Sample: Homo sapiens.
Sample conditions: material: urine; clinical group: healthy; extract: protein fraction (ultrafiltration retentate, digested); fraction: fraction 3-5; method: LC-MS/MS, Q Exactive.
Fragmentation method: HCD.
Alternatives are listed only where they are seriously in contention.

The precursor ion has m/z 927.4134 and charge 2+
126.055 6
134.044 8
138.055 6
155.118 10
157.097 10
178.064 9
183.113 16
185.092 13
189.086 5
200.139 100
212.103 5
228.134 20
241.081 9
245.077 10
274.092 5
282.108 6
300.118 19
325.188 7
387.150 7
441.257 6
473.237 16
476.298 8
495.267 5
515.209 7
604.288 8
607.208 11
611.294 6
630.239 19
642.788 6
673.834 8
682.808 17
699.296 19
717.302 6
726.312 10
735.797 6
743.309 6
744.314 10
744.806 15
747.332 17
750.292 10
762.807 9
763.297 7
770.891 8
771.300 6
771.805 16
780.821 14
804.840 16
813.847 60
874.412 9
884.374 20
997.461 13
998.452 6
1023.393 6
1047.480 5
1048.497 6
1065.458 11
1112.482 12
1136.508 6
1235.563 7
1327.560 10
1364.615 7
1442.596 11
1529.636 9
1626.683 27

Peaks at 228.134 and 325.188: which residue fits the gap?
Between the peaks lies a gap of 97.054, matching proline (P), for which the residue mass is 97.053.

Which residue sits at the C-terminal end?
D, aspartate.

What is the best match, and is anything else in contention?
NLPSDSQDLGQHGLEED
Confidence: very strong
Next best: none close

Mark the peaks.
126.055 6 ?
134.044 8 y1
138.055 6 ?
155.118 10 ?
157.097 10 internal PS-CO
178.064 9 ?
183.113 16 ?
185.092 13 internal PS
189.086 5 ?
200.139 100 a2
212.103 5 ?
228.134 20 b2
241.081 9 ?
245.077 10 y2-H2O
274.092 5 ?
282.108 6 internal PSD-H2O
300.118 19 internal PSD
325.188 7 b3
387.150 7 internal PSDS
441.257 6 ?
473.237 16 ?
476.298 8 ?
495.267 5 ?
515.209 7 internal PSDSQ
604.288 8 ?
607.208 11 ?
611.294 6 ?
630.239 19 internal PSDSQD
642.788 6 ?
673.834 8 ?
682.808 17 ?
699.296 19 y6
717.302 6 ?
726.312 10 ?
735.797 6 ?
743.309 6 ?
744.314 10 ?
744.806 15 ?
747.332 17 ?
750.292 10 ?
762.807 9 ?
763.297 7 ?
770.891 8 ?
771.300 6 ?
771.805 16 ?
780.821 14 ?
804.840 16 y15-H2O 2+
813.847 60 y15 2+
874.412 9 ?
884.374 20 y8
997.461 13 y9
998.452 6 ?
1023.393 6 ?
1047.480 5 ?
1048.497 6 ?
1065.458 11 ?
1112.482 12 y10
1136.508 6 ?
1235.563 7 ?
1327.560 10 y12
1364.615 7 ?
1442.596 11 y13
1529.636 9 y14
1626.683 27 y15

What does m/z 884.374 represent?
The signal at m/z 884.374 corresponds to y8, namely the last 8 residues (GQHGLEED), charge 1+.

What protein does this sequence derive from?
Serglycin (SRGN, P10124), residues 139 to 155.

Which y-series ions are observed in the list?
y1, y6, y8, y9, y10, y12, y13, y14 and y15.